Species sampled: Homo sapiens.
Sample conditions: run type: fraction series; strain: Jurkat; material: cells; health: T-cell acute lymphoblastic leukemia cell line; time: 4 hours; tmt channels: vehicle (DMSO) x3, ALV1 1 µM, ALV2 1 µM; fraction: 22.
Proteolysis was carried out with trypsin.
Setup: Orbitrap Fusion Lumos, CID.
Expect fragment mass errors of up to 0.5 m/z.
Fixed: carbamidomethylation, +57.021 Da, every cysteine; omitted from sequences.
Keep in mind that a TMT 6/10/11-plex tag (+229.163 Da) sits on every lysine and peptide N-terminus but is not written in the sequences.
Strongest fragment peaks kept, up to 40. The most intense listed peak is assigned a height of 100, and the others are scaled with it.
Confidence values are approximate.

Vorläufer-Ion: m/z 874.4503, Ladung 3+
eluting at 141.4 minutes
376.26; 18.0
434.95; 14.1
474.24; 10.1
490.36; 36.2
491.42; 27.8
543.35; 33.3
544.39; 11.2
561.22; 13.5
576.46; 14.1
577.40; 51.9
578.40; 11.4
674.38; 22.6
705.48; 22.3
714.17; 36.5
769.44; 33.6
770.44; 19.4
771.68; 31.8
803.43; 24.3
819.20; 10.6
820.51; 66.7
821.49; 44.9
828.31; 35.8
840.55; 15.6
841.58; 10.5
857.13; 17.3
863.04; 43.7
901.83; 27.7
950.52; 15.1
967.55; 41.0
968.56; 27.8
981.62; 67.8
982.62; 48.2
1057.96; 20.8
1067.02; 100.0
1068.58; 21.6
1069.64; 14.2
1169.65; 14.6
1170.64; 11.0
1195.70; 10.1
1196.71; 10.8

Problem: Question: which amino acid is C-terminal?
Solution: K, that is, lysine.

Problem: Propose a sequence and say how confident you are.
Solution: SPEPEVLSTQEDLFDQSNK (99%)

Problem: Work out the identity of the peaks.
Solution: y1 +K 376.26, y2 +N 490.36, y3 +S 577.40, y4 +Q 705.48, y5 +D 820.51, y6 +F 967.55, y8 +DL 1195.70, b3 +SPE 543.35, b5 +PE 769.44, b6 2+ +V 434.95, b7 +L 981.62, b8 +S 1068.58, b9 +T 1169.65, b11 2+ +QE 714.17, b12 2+ +D 771.68, b13 2+ +L 828.31, b14 2+ +F 901.83, y5-NH3 803.43, b9-H2O 2+ 576.46, b13-H2O 2+ 819.20, a6 840.55, b3 iso1 544.39, y3 iso1 578.40, b5 iso1 770.44, y5 iso1 821.49, y6 iso1 968.56, b7 iso1 982.62, b8 iso1 1069.64, b9 iso1 1170.64

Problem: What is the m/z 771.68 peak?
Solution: Assignment for m/z 771.68: b12 2+, i.e. the first 12 residues (SPEPEVLSTQED), charge 2+.

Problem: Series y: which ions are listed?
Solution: y1, y2, y3, y4, y5, y6 and y8.

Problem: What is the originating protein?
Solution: TP53-binding protein 1 (TP53BP1, Q12888), residues 294 to 312.

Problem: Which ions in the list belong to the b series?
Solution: b3, b5, b6, b7, b8, b9, b11, b12, b13 and b14.